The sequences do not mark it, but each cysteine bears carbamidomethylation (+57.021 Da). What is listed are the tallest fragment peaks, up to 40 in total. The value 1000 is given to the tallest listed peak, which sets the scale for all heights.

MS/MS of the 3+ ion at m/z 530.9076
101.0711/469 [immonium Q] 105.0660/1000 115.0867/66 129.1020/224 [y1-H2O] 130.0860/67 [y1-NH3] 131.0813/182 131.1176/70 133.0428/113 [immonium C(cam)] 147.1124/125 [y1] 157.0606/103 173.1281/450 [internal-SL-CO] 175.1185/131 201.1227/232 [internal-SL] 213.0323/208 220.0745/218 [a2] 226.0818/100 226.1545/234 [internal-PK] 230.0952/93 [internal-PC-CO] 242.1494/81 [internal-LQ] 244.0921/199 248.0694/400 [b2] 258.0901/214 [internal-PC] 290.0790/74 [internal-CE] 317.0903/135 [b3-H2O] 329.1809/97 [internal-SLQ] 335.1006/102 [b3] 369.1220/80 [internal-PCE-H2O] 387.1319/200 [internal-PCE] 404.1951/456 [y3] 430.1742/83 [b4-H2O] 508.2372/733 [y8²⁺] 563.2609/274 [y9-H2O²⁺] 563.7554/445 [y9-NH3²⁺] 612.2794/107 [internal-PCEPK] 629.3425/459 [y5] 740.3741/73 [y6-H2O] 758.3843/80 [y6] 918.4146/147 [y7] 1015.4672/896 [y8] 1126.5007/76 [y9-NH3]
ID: SCSLQPCEPKPCK
ID confidence: 0.99
Modifications: only the fixed ones
Calculated mass: 1589.7000 Da
Error: +0.6 ppm
Intensity explained: 78%
Bond coverage: 8 of 12
Protein match: Coadhesin-like (LOC116291854, A0A6P8HJ95)
Neutral mass: 1589.701 Da
Order not fixed by the main ion series: S1-C2, L4-Q5, P9-K10, P11-C12

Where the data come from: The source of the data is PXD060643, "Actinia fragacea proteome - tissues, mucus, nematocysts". The sample originates from Actinia fragacea. Proteins were digested with trypsin. Instrument = Q Exactive HF.